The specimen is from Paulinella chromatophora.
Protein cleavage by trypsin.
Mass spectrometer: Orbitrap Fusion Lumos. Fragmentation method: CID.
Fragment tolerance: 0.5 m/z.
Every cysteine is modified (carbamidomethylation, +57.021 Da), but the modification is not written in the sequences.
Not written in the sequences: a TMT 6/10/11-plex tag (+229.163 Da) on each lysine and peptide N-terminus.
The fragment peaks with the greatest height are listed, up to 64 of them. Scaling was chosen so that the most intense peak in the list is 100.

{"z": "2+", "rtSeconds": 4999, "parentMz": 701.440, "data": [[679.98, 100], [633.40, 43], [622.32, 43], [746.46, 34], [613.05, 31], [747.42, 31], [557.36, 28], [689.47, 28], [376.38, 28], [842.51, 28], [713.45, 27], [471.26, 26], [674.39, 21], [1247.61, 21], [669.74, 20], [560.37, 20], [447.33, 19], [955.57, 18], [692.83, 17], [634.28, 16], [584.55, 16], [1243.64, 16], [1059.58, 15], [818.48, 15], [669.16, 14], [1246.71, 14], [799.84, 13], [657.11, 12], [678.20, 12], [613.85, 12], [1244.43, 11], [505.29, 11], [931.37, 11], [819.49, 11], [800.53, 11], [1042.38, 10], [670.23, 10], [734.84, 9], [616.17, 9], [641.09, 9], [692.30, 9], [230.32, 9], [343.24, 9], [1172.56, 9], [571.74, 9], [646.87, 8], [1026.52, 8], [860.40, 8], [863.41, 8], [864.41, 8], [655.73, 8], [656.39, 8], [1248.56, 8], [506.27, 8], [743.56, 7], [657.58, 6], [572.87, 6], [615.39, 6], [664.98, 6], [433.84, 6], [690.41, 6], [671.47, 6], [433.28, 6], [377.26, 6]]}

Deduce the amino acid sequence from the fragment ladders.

The precursor at m/z 701.440 with charge 2+ has a neutral mass of 1400.865 Da.

Reading the y ions from the C-terminus, with water plus a proton (19.018) as the start:
y1 376.38: +357.36 = K(+229.16)
y2 447.33: +70.95 = A
y3 560.37: +113.04 = L/I
y4 689.47: +129.10 = E
y5 818.48: +129.01 = E
y7 1059.58: +241.10 = a gap, perhaps L/I + Q
End of the y ladder to MH+: 342.29 = L/I with the terminal +229.16

The b series is read from the N-terminus and starts from a proton (1.007):
b1 343.24: +342.23 = L/I with the terminal +229.16
b2 471.26: +128.02 = Q
b3 584.55: +113.29 = L/I
b4 713.45: +128.90 = E
b5 842.51: +129.06 = E
b6 955.57: +113.06 = L/I
b7 1026.52: +70.95 = A
Difference between MH+ less water and the last b ion: 357.34 = K(+229.16)

Peptide matched to the spectrum: LQLEEIAK, computed mass 1400.864 Da. Caveat: nothing in these steps tells L from I.

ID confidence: 0.99
Fragment matches:
376.38,y1+ +K
447.33,y2+ +A
560.37,y3+ +I
689.47,y4+ +E
818.48,y5+ +E
1059.58,y7+ +QL
343.24,b1+ +L
471.26,b2+ +Q
584.55,b3+ +L
713.45,b4+ +E
842.51,b5+ +E
955.57,b6+ +I
1026.52,b7+ +A
692.30,precursor-H2O++
377.26,y1+ M+1
690.41,y4+ M+1